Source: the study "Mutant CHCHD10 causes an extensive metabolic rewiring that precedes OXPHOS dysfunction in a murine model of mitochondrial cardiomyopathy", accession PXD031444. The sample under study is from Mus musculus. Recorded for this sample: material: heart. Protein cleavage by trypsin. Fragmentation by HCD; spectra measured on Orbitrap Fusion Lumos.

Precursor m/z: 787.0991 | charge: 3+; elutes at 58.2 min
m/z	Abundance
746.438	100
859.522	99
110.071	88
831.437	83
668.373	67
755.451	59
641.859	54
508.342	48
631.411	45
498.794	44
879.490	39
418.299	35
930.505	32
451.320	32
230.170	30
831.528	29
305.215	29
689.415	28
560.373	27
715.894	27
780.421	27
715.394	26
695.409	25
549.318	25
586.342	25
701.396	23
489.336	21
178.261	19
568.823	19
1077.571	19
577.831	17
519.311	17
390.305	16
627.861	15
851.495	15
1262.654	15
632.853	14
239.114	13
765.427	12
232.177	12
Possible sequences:
1) (+304.21)-IAAEGIHTGQFVYC(+57.02)GK(+304.21) - 99%
Modifications: a TMTpro tag on the N-terminus, carbamidomethylation on C14 and a TMTpro tag on K16
Explained intensity: 73%
Bonds covered: 15 of 15
Precursor neutral mass: 2358.275 Da
Termini: one end was not made by the enzyme
Order not fixed by the main ion series: none
Matched peaks: 110.071 H immonium, 239.114 internal HT, 305.215 tag ion, 390.305 a1, 418.299 b1, 451.320 y1, 489.336 b2, 498.794 b7(2+), 508.342 y2, 549.318 b8(2+), 560.373 b3, 568.823 b9-H2O(2+), 577.831 b9(2+), 632.853 b10-H2O(2+), 641.859 b10(2+), 668.373 y3, 689.415 b4, 715.394 b11(2+), 715.894 b11(2+) isotope, 746.438 b5, 831.437 y4, 831.528 a6, 859.522 b6, 930.505 y5, 1077.571 y6, 1262.654 y8